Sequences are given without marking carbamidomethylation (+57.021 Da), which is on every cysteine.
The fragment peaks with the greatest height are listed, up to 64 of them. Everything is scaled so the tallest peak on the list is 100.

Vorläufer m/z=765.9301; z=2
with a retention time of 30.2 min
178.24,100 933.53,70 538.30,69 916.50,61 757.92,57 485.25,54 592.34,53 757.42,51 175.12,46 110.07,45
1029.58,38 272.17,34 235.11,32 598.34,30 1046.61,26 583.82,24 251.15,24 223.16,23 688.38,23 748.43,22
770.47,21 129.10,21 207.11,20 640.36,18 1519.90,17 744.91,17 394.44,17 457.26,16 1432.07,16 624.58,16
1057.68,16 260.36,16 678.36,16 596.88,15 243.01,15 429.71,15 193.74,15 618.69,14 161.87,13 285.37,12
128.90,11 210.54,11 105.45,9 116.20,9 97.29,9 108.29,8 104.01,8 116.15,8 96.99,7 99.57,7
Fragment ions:
- y1 +R, 175.12
- y2 +P, 272.17
- y6, 770.47
- y7 +Y, 933.53
- y8 +I, 1046.61
- y9++ +H, 592.34
- b2 +AY, 235.11
- b4 +LH, 485.25
- b5 +I, 598.34
- y7-NH3, 916.50
- y8-NH3, 1029.58
- y9-NH3++, 583.82
- a2, 207.11
- a4, 457.26
- precursor-NH3++, 757.42
- int. LH-CO, 223.16
- int. LH, 251.15
- imm(H), 110.07
- precursor-NH3++ isotope, 757.92
Peptide candidates:
1) AYLHIYLQTRPR, 0.99
Modifications: none
Elemental formula: C71H111N21O17
Calculated mass: 1529.8467 Da
Precursor mass error: -0.7 ppm
Observed mass: 1529.846 Da

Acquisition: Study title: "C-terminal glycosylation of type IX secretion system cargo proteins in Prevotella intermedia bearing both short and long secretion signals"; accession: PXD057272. Sample source (organism): Prevotella intermedia ATCC 25611 = DSM 20706. Sample details: strain: ATCC 25611; medium: brain-heart infusion and tryptic soy broth with hemin, vitamin K and cysteine; time: 24 h growth. Protein digestion was performed with trypsin. The mass spectrometer was Orbitrap Fusion Lumos.